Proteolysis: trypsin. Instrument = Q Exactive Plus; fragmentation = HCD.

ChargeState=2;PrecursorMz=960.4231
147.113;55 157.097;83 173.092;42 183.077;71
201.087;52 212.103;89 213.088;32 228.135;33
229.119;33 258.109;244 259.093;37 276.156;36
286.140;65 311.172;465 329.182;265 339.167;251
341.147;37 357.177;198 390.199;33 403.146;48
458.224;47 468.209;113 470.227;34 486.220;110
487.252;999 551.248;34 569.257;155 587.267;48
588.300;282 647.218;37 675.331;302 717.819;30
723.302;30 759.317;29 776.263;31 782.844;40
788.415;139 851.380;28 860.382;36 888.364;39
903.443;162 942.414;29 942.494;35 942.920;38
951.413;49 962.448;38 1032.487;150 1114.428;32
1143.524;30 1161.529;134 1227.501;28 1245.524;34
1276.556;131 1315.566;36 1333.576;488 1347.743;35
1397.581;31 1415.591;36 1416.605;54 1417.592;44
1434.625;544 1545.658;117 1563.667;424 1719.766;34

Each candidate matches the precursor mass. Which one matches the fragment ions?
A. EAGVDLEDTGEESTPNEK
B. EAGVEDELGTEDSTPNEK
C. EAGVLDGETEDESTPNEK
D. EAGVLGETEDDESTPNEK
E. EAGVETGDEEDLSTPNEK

Option E.

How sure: 0.99
Explained peaks:
ion	m/z
y1	147.113
int GV	157.097
a2	173.092
b2-18	183.077
b2	201.087
int PN	212.103
int AGV	228.135
int VE	229.119
b3	258.109
int EE	259.093
y2	276.156
int GVE	286.140
a4	329.182
b4-18	339.167
int PNE	341.147
b4	357.177
y3	390.199
int ETGD	403.146
a5	458.224
b5-18	468.209
y4-17	470.227
b5	486.220
y4	487.252
b6-18	569.257
b6	587.267
y5	588.300
y6	675.331
y13^2	717.819
b8	759.317
y7	788.415
y16-18^2	851.380
y16^2	860.382
b9	888.364
y8	903.443
precursor-18^2	951.413
y9	1032.487
b11-18	1114.428
y10-18	1143.524
y10	1161.529
b12-18	1227.501
b12	1245.524
y11	1276.556
y12-18	1315.566
y12	1333.576
b14-18	1415.591
y13-18	1416.605
y13-17	1417.592
y13	1434.625
y14-18	1545.658
y14	1563.667
y16	1719.766